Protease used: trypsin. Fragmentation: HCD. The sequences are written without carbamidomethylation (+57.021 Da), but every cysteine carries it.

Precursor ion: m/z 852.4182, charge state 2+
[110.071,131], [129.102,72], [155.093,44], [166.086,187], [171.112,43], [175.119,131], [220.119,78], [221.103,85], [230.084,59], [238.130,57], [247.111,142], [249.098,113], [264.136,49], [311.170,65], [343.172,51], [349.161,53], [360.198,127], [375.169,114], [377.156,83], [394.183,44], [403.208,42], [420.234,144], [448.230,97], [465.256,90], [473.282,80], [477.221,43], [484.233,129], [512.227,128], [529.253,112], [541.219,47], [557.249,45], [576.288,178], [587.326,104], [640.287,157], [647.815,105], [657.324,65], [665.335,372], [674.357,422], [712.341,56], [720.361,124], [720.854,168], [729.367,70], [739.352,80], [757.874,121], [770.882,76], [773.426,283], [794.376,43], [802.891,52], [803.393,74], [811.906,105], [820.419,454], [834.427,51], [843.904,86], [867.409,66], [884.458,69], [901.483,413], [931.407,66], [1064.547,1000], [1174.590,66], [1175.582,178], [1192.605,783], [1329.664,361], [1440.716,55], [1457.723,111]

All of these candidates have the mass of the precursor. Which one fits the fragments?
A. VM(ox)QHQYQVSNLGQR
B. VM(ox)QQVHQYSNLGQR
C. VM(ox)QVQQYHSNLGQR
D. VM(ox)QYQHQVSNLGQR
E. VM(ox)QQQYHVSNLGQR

The answer is A.

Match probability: 0.99
Matched peaks:
mz,ion
110.071,H immonium
171.112,int(LG)
175.119,y1
247.111,b2
311.170,b3-CH4SO
343.172,y3-NH3
360.198,y3
375.169,b3
394.183,int(QHQ)
448.230,b4-CH4SO
473.282,y4
484.233,a4
512.227,b4
541.219,int(M(ox)QHQ)
557.249,int(QHQY)
576.288,b5-CH4SO
587.326,y5
640.287,b5
657.324,y6-NH3
665.335,y11++
674.357,y6
720.361,y12-H2O++
720.854,y12-NH3++
729.367,y12++
739.352,b6-CH4SO
773.426,y7
794.376,y13-NH3++
820.419,parent-CH4SO++
843.904,parent-NH3++
867.409,b7-CH4SO
884.458,y8-NH3
901.483,y8
931.407,b7
1064.547,y9
1174.590,y10-H2O
1175.582,y10-NH3
1192.605,y10
1329.664,y11
1457.723,y12